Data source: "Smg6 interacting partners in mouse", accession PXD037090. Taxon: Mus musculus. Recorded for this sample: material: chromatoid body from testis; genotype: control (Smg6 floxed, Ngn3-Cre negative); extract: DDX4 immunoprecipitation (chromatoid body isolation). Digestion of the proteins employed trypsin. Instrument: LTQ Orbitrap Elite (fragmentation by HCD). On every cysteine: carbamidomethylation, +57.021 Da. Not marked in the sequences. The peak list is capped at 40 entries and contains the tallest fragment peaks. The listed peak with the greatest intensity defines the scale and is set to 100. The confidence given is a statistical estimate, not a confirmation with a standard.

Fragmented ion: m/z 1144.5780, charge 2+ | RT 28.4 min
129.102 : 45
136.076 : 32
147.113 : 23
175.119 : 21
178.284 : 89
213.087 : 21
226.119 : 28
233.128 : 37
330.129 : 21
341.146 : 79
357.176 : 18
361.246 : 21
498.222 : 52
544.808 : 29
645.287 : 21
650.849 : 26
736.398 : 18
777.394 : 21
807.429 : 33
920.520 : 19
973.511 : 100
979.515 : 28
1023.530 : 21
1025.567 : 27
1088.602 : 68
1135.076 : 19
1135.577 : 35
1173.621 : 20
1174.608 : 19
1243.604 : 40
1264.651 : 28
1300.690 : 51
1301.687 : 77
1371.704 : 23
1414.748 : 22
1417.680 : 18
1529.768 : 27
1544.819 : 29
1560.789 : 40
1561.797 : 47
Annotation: -
Putative peptide: unidentified